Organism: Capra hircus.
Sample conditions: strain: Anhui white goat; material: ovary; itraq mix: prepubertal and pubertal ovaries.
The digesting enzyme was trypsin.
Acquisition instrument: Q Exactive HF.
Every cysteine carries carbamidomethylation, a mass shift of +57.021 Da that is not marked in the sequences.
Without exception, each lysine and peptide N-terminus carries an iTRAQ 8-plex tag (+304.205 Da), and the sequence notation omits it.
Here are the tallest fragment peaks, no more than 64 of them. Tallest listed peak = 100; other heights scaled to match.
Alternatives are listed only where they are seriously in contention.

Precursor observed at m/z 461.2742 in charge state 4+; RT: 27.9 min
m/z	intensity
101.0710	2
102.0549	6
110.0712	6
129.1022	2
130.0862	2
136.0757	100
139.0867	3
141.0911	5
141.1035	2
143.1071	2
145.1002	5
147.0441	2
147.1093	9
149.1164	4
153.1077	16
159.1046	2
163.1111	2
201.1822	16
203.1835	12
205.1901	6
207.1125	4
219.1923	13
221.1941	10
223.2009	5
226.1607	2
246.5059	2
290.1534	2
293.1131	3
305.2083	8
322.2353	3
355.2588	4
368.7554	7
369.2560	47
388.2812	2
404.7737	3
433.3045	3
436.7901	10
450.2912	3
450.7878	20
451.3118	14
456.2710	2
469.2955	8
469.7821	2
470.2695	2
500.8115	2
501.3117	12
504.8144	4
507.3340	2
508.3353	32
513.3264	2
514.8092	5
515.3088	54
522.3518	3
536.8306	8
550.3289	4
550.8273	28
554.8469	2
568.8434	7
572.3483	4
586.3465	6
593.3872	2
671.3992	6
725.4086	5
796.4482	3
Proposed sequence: KYEAAYGK, confident
Mods: only the fixed ones
Monoisotopic mass: 1841.0815 Da
Precursor mass error: -7.5 ppm
Matched intensity: 59%
Bond coverage: 7 of 7
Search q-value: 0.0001
Ion assignments:
mz,ion
451.3118,y1
226.1607,y1++
508.3353,y2
671.3992,y3
369.2560,b1++
450.7878,b2++
515.3088,b3++
550.8273,b4++
586.3465,b5++
433.3045,y1-H2O
725.4086,y4-NH3
796.4482,y5-NH3
293.1131,internal-YE
102.0549,imm(E)
136.0757,imm(Y)
305.2083,cleaved tag